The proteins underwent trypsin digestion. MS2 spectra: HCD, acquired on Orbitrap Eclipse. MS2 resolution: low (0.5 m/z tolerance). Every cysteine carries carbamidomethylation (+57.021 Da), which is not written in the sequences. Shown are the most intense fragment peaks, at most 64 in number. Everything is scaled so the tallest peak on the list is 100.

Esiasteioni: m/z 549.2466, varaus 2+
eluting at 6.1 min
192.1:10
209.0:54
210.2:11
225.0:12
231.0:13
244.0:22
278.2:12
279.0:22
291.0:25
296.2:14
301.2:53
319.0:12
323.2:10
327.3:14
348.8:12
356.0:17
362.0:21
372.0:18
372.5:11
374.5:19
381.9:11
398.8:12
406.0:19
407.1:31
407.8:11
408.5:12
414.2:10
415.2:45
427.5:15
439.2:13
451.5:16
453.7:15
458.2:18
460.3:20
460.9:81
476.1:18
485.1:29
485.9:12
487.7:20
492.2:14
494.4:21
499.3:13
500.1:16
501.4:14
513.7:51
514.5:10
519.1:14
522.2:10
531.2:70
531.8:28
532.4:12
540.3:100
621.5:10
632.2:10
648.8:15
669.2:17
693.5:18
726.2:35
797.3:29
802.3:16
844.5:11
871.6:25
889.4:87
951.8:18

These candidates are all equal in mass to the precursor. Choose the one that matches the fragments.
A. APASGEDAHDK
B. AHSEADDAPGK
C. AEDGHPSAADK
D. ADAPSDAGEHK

Candidate B, AHSEADDAPGK. Compare the matched b and y ions: 5 for A, 14 for B, 3 for C and 4 for D.

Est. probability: 99%
Fragment matches:
m/z 209.0: b(2)
m/z 278.2: b(3)-H2O
m/z 296.2: b(3)
m/z 301.2: y(3)
m/z 407.1: b(4)-H2O
m/z 513.7: y(10)(2+)
m/z 540.3: p-H2O(2+)
m/z 726.2: b(7)
m/z 797.3: b(8)
m/z 802.3: y(8)
m/z 889.4: y(9)